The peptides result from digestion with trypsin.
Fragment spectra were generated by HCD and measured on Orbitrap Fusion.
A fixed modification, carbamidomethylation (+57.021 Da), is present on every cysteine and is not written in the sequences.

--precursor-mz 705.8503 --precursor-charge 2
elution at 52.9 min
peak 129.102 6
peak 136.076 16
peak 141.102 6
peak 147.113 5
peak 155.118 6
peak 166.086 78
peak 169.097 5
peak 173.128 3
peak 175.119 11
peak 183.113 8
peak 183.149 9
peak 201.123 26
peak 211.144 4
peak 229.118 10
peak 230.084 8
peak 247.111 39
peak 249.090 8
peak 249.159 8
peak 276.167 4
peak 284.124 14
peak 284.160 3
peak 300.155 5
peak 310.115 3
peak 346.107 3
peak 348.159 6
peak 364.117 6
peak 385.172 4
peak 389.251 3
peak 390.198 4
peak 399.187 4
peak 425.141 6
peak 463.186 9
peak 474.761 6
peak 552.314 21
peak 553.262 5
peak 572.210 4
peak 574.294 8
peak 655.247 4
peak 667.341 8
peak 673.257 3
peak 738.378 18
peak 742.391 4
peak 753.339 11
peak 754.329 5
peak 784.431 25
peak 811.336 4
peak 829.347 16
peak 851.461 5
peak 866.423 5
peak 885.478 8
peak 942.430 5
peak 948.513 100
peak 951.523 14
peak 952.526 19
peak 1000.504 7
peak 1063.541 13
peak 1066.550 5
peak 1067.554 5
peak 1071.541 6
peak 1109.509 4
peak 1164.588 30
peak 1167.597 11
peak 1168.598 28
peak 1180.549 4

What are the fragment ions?
175.12 (y1 +R); 276.17 (y2 +T); 389.25 (y3 +L); 552.31 (y4 +Y); 667.34 (y5 +D); 738.38 (y6 +A); 851.46 (y7 +I); 948.51 (y8 +P); 474.76 (y8 2+); 1063.54 (y9 +D); 1164.59 (y10 +T); 247.11 (b2 +VM[Oxidation]); 348.16 (b3 +T); 463.19 (b4 +D); 183.11 (b2-CH4SO); 284.16 (b3-CH4SO); 399.19 (b4-CH4SO); 1071.54 (b10-CH4SO); 183.15 (int PI-CO); 211.14 (int PI); 249.09 (int M[Oxidation]T); 300.16 (int IAD); 346.11 (int M[Oxidation]TD-H2O); 364.12 (int M[Oxidation]TD); 136.08 (Imm-Y)

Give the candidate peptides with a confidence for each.
VM[Oxidation]TDPIADYLTR (prob. 95%)

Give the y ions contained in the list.
y1, y2, y3, y4, y5, y6, y7, y8, y9 and y10.

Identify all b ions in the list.
b2, b3 and b4.

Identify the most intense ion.
m/z 948.513 is assigned as y8, that is, the last 8 residues (PIADYLTR), charge 1+.